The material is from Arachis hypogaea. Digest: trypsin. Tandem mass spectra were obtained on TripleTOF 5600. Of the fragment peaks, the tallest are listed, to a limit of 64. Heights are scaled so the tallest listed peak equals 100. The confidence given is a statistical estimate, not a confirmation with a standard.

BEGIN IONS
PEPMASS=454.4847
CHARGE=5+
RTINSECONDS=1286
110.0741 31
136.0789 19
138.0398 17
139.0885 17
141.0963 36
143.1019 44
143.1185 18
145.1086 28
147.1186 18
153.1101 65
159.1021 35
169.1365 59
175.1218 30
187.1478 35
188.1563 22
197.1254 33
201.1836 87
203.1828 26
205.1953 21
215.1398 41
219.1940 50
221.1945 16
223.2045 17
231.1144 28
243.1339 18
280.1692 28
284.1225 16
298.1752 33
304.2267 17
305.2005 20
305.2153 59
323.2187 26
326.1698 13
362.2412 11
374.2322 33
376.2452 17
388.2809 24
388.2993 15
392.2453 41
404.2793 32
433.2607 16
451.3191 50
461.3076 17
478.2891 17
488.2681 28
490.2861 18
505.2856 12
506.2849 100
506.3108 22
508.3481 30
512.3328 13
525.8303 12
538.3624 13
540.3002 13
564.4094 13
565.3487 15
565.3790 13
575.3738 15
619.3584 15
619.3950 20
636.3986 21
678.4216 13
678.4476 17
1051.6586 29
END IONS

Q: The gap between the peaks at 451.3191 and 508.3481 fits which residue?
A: The residue matching the gap of 57.0290 is glycine (G), residue mass 57.0215.

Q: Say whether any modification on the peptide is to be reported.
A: Yes, namely an iTRAQ 8-plex tag on the N-terminus, an iTRAQ 8-plex tag on K4 and an iTRAQ 8-plex tag on K13.

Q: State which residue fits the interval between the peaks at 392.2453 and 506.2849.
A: The gap is 114.0396, which matches asparagine (N), residue mass 114.0429.

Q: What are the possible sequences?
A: (+304.21)-SNLK(+304.21)PVTLELGGK(+304.21)
How sure: confident

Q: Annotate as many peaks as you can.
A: 305.2153 cleaved tag, 392.2453 b1+, 451.3191 y1+, 478.2891 a2+, 488.2681 b2-H2O+, 506.2849 b2+, 508.3481 y2+, 678.4476 y4+, 1051.6586 b4+